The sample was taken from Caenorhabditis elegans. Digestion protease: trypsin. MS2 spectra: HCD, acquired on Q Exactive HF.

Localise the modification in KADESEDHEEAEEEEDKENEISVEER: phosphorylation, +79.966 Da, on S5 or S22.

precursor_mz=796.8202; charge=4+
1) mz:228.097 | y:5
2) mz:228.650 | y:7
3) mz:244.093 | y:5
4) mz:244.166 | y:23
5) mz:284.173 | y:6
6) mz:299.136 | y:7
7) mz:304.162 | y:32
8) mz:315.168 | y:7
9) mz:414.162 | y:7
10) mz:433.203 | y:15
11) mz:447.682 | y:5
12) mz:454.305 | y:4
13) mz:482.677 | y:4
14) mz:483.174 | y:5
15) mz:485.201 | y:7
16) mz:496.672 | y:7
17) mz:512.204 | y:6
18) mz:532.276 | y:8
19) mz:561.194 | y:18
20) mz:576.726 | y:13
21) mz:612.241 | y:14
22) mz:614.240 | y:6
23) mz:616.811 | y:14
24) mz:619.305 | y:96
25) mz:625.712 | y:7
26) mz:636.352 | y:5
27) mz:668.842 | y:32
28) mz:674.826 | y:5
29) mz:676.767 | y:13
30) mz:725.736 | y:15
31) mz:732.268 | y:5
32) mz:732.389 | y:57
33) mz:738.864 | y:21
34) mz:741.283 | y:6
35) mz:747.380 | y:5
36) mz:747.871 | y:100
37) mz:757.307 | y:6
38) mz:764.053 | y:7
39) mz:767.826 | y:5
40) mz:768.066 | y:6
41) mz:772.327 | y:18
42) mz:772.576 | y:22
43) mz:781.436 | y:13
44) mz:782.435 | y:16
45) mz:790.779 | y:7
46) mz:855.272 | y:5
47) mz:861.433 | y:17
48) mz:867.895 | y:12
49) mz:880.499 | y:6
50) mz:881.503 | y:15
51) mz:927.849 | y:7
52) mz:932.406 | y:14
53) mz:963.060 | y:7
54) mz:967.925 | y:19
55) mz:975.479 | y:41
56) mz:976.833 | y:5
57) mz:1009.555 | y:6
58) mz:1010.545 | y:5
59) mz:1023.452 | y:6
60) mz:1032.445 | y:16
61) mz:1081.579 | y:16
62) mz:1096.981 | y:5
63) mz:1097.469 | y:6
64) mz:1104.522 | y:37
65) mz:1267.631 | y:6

It is on S5, making the peptide KADES(+79.97)EDHEEAEEEEDKENEISVEER. Fits S5, not S22: y5+ at 619.305, y6+ at 732.389 and y8+ at 975.479.

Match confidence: 99%
Identified fragments: 244.09 [internal EN] | 304.16 [y2+] | 315.17 [b3+] | 433.20 [y3+] | 447.68 [b8-H3PO4++] | 496.67 [b8++] | 512.20 [b9-H3PO4++] | 532.28 [y4+] | 561.19 [b9++] | 576.73 [b10-H3PO4++] | 612.24 [b11-H3PO4++] | 616.81 [y10++] | 619.31 [y5+] | 625.71 [b10++] | 676.77 [b12-H3PO4++] | 732.39 [y6+] | 741.28 [b13-H3PO4++] | 757.31 [b7-H3PO4+] | 772.33 [prec-H3PO4++++] | 772.58 [prec-H3PO4++++ 13C] | 855.27 [b7+] | 861.43 [y7+] | 867.90 [y14++] | 927.85 [b16-H3PO4++] | 932.41 [y15++] | 967.93 [y16++] | 975.48 [y8+] | 976.83 [b16++] | 1023.45 [y17-H2O++] | 1032.45 [y17++] | 1096.98 [y18++] | 1104.52 [y9+]